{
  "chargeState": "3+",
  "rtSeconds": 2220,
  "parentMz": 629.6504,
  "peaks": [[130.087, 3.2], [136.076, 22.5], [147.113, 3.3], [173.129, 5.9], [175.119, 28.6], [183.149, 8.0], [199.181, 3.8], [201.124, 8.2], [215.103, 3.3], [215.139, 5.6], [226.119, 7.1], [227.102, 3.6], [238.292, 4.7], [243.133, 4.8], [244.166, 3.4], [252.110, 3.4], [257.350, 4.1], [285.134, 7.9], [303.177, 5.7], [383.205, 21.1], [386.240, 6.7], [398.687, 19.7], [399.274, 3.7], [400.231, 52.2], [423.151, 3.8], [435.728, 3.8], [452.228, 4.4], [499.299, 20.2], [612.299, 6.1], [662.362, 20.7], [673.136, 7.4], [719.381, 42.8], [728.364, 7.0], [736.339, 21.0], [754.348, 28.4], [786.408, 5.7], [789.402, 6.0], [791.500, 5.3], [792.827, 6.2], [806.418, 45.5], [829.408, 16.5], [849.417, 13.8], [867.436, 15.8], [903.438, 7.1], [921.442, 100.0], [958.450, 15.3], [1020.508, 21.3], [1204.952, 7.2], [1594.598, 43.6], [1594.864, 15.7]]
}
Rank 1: SLHNSQSLVDSGYVPQR (very strong)
Elemental formula: C80H127N25O28; Cleavages seen: 12 of 16; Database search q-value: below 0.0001; Precursor neutral mass: 1885.929 Da
Labelled peaks:
- y1+ +R, 175.119
- y2+ +Q, 303.177
- y3+ +P, 400.231
- y4+ +V, 499.299
- y5+ +Y, 662.362
- y6+ +G, 719.381
- y7+ +S, 806.418
- y8+ +D, 921.442
- y9+ +V, 1020.508
- b2+ +SL, 201.124
- b4+ +HN, 452.228
- b7+ +SQS, 754.348
- b8+ +L, 867.436
- y3-NH3+, 383.205
- y8-H2O+, 903.438
- b7-H2O+, 736.339
- b8-H2O+, 849.417
- a2+, 173.129
- int. VD, 215.103
- int. PQ, 226.119
- int. HN, 252.110
- int. DSGY, 423.151
- Imm-Y, 136.076

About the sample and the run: organism=Schistosoma mansoni. Experimental condition: material: esophageal fragment; time: adult, 45 days after mouse infection. Cleaved with trypsin.